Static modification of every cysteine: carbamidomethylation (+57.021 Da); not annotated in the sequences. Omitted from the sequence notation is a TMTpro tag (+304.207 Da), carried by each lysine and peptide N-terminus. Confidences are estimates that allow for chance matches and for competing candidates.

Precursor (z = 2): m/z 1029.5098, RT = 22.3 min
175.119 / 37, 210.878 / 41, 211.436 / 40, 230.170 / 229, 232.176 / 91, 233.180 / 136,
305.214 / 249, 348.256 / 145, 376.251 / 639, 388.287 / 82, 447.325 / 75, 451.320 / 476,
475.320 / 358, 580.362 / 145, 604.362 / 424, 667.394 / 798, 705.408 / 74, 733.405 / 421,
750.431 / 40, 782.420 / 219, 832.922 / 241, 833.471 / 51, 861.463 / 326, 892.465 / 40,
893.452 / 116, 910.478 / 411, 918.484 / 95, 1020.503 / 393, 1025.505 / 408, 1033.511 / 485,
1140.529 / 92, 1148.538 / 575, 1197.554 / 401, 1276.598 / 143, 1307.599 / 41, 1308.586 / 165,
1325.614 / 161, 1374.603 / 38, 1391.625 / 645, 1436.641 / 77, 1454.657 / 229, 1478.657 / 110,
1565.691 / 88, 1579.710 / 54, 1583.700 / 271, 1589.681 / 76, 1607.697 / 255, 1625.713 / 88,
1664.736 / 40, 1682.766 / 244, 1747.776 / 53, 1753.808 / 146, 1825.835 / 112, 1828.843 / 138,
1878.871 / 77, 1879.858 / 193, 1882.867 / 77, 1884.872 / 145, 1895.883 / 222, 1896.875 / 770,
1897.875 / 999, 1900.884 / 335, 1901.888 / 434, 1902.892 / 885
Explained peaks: 451.32 = y1+, 580.36 = y2+, 667.39 = y3+, 782.42 = y4+, 910.48 = y5+, 1025.51 = y6+, 1140.53 = y7+, 1197.55 = y8+, 1325.61 = y9+, 1454.66 = y10+, 1583.70 = y11+, 1682.77 = y12+, 376.25 = b1+, 475.32 = b2+, 604.36 = b3+, 733.41 = b4+, 861.46 = b5+, 918.48 = b6+, 1033.51 = b7+, 1148.54 = b8+, 1276.60 = b9+, 1391.63 = b10+, 1478.66 = b11+, 1607.70 = b12+, 892.47 = y5-H2O+, 893.45 = y5-NH3+, 1307.60 = y9-H2O+, 1308.59 = y9-NH3+, 1436.64 = y10-H2O+, 1565.69 = y11-H2O+, 1374.60 = b10-NH3+, 1589.68 = b12-H2O+, 348.26 = a1+, 447.33 = a2+, 705.41 = a4+, 833.47 = a5+, 1579.71 = a12+, 1020.50 = precursor-H2O++, 305.21 = cleaved tag
Best match: AVEEQGDDQDSEK
How sure: 0.99
Mods: only the fixed ones | Formula: C72[13C]14H138N18[15N]4O35 | Calculated mass: 2057.0046 Da | Error: +0.2 ppm | Share of listed intensity explained: 64% | Bond coverage: 12 of 12 | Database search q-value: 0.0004 | Source protein: Heterogeneous nuclear ribonucleoprotein U-like protein 2 (Hnrnpul2, Q00PI9) | Location: 173-185 | Taxon: Mus musculus

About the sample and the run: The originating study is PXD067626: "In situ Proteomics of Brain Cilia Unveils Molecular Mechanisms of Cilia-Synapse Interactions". Sample organism: Mus musculus. The sample: extract: streptavidin-enriched biotinylated proteins; fraction: fraction 1. Protein cleavage by trypsin. Fragmented using HCD.